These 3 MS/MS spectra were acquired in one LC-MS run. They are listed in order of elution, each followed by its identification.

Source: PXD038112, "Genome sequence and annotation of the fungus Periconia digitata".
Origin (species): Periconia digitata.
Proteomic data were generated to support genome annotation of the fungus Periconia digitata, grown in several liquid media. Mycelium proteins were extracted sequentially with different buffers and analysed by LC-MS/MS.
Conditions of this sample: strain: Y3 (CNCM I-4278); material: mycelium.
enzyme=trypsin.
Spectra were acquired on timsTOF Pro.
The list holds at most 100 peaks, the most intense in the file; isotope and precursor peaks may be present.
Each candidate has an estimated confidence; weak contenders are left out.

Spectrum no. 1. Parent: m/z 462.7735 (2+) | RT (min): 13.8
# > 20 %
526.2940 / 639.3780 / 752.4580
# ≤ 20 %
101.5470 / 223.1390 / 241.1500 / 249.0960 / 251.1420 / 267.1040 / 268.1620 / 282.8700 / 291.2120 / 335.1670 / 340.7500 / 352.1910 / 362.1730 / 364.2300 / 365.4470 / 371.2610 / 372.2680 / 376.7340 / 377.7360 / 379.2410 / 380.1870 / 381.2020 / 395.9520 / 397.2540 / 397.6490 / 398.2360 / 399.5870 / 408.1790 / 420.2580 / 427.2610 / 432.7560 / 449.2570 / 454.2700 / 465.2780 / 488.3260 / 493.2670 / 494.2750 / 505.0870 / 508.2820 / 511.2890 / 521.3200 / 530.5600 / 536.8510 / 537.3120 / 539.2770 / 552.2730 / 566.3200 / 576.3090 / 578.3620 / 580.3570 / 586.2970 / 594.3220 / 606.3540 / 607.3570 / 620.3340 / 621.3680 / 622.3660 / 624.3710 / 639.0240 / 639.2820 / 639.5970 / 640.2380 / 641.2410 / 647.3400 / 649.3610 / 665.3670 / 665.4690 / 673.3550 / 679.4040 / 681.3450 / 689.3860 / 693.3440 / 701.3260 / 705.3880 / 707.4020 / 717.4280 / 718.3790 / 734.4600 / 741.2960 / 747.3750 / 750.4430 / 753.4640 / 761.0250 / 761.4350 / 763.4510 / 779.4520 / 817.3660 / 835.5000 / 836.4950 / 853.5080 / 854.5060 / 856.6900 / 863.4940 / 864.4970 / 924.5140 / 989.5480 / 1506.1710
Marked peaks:
y6: 752.4580
y5: 639.3780
y4: 526.2940
y7^2+: 427.2610
y3: 397.2540
y6 M+1: 753.4640
internal IEH: 380.1870
y7: 853.5080
y3-H2O: 379.2410
y4-H2O: 508.2820
y7 M+1: 854.5060
y6^2+: 376.7340
y7-H2O: 835.5000
y5-H2O: 621.3680
b3-H2O: 268.1620
b6-H2O: 647.3400
y5-H2O M+1: 622.3660
Top candidate: ATLIEHLK
P(correct): 0.99
Elemental formula: C42H73N11O12
Share of listed intensity explained: 66%
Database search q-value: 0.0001
Protein match: E3 ubiquitin-protein ligase CHIP (PDIGIT_LOCUS10198, A0A9W4UJH3)

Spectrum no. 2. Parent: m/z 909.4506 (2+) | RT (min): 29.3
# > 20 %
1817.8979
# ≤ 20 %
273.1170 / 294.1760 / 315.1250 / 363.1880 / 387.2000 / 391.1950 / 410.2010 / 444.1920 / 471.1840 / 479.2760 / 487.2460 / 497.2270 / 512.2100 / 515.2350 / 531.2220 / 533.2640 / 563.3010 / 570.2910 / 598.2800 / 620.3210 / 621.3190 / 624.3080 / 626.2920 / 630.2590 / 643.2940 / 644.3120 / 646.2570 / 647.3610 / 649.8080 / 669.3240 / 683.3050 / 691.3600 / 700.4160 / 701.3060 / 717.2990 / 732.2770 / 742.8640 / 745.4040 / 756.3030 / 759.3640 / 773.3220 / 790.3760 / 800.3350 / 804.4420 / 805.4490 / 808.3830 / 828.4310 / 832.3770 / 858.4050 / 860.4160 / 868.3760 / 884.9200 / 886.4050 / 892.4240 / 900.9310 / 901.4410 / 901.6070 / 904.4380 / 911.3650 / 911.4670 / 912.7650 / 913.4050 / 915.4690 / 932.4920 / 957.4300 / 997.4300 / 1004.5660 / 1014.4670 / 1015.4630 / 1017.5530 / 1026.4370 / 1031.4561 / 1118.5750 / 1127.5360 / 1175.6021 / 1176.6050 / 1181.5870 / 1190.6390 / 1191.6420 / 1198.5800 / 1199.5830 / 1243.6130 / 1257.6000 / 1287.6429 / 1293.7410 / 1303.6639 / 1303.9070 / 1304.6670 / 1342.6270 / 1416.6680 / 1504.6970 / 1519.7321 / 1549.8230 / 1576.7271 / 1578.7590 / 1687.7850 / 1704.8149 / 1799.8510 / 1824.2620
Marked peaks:
p: 1817.8979
y6: 620.3210
y9: 932.4920
y7: 691.3600
y16: 1704.8149
y8: 804.4420
b8: 886.4050
y11: 1175.6021
y5: 563.3010
b11: 1198.5800
b6: 643.2940
a8: 858.4050
b10: 1127.5360
y9-NH3: 915.4690
b11 M+1: 1199.5830
y12: 1303.6639
y16-NH3: 1687.7850
y10: 1118.5750
y14: 1519.7321
y6 M+1: 621.3190
b9-NH3: 997.4300
p-NH3^2+: 900.9310
y8 M+1: 805.4490
b7-NH3: 683.3050
y3: 363.1880
b13: 1342.6270
b5-H2O: 497.2270
y11 M+1: 1176.6050
b9: 1014.4670
y12 M+1: 1304.6670
Top candidate: LQGSEQGWQLAGSLESK
P(correct): 0.90
Elemental formula: C78H124N22O28
Share of listed intensity explained: 79%
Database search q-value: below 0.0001
Protein match: Actin-related protein 2/3 complex subunit (PDIGIT_LOCUS14867, A0A9W4UV15)

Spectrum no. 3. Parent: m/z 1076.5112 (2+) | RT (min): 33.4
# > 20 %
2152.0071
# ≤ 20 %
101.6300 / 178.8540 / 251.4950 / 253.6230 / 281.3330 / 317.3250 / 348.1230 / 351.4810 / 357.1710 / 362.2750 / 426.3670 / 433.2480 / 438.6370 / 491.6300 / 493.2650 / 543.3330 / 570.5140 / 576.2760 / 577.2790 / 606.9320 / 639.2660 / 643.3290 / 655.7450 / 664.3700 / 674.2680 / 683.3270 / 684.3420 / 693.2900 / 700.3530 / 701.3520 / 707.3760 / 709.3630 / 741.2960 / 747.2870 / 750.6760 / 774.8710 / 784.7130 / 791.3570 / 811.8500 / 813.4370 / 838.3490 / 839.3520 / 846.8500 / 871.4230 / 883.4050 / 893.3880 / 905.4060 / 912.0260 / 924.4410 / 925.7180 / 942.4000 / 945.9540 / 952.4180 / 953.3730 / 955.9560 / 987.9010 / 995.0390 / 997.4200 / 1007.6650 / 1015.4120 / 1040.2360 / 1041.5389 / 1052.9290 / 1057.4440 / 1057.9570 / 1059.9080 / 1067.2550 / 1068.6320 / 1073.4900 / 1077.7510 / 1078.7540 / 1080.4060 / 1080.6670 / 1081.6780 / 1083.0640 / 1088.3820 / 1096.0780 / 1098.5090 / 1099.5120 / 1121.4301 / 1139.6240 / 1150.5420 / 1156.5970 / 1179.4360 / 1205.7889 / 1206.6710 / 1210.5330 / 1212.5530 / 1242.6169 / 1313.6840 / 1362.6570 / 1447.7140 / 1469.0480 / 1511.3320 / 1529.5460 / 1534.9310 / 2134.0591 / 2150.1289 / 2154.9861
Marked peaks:
y8: 813.4370
y7: 700.3530
b11: 1210.5330
y7-NH3: 683.3270
y18-H2O^2+: 945.9540
b6-H2O: 674.2680
y10: 1041.5389
y6: 643.3290
y7 M+1: 701.3520
y13: 1313.6840
y12: 1242.6169
b9: 997.4200
Top candidate: DQGVEYFASNVELGPNGVEK
P(correct): 0.90
Elemental formula: C94H142N24O34
Share of listed intensity explained: 10%
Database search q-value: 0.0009
Protein match: Malate dehydrogenase (PDIGIT_LOCUS4248, A0A9W4UA77)